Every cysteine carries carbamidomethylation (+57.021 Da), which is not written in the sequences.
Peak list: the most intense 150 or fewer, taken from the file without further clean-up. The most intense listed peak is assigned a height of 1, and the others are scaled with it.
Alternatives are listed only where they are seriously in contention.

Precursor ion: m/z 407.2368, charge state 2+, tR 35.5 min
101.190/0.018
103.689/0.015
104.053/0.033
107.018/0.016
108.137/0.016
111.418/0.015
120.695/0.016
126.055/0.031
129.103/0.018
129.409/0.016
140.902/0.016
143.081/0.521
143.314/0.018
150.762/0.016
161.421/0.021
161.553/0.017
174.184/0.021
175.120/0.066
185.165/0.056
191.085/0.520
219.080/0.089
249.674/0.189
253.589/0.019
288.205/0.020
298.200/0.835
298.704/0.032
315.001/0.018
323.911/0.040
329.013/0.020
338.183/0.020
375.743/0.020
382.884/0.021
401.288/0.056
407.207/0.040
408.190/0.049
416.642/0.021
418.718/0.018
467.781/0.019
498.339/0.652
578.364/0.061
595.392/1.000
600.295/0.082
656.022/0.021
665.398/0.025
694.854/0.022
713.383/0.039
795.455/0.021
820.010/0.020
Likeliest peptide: MSPLPLR [moderate]; or MSPPLLR [very low]
Two adjacent residues could be the other way round.
Precursor neutral mass: 812.459 Da
Peaks accounted for, taking the likeliest candidate:
595.392 → y5
298.200 → y5 2+
498.339 → y4
191.085 → a2
249.674 → y4 2+
219.080 → b2
175.120 → y1
578.364 → y5-NH3
104.053 → imm(M)
298.704 → y5 2+ iso1
665.398 → y6-NH3
288.205 → y2

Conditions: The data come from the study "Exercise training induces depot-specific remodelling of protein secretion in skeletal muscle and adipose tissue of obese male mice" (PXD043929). Derived from Mus musculus. Conditions of this sample: material: visceral (epididymal) adipose tissue explant secretome; treatment: exercise training; health: obese; medium: EX-CELL 325 PF CHO serum-free medium. The proteins had been digested by trypsin.